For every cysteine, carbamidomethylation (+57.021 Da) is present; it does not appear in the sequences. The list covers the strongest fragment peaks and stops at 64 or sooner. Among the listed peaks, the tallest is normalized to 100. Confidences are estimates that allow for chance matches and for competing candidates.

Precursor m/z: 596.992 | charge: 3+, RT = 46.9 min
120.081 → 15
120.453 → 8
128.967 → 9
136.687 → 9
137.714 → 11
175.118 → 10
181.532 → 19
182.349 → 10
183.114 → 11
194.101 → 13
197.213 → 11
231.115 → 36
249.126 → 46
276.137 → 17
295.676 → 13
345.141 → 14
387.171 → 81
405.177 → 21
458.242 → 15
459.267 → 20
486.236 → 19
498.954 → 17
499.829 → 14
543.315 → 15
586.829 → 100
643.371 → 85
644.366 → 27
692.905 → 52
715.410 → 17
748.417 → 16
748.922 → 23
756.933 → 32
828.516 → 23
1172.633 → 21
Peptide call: EFQVISEQLQKNGLR (confident, 99%)
Calculated monoisotopic mass: 1787.9530 Da
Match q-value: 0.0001
Protein: Vasculin (GPBP1, Q86WP2)
Neutral mass: 1787.954 Da
Peak identities: {"y1": 175.118, "y4": 459.267, "y6": 715.410, "y7": 828.516, "y9^2+": 543.315, "y10": 1172.633, "y10^2+": 586.829, "y11^2+": 643.371, "y12^2+": 692.905, "y13^2+": 756.933, "b3": 405.177, "y13-NH3^2+": 748.417, "b3-H2O": 387.171, "b4-H2O": 486.236, "a2": 249.126, "int FQ": 276.137, "int SEQ": 345.141, "Imm-F": 120.081, "y13-NH3^2+ 13C": 748.922}

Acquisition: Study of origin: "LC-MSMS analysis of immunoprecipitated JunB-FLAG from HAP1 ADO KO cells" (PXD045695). The sample was prepared from Homo sapiens. Recorded for this sample: strain: HAP1; material: cells; genotype: ADO knockout, transfected with JUNB-FLAG plasmid; health: chronic myelogenous leukemia derived cell line; treatment: non-targeting control siRNA; dose: 25 nM siRNA; medium: IMDM; extract: JUNB-FLAG immunoprecipitation (Flag-Trap), Arg-C digest. Fragmentation: HCD; instrument: Orbitrap Eclipse.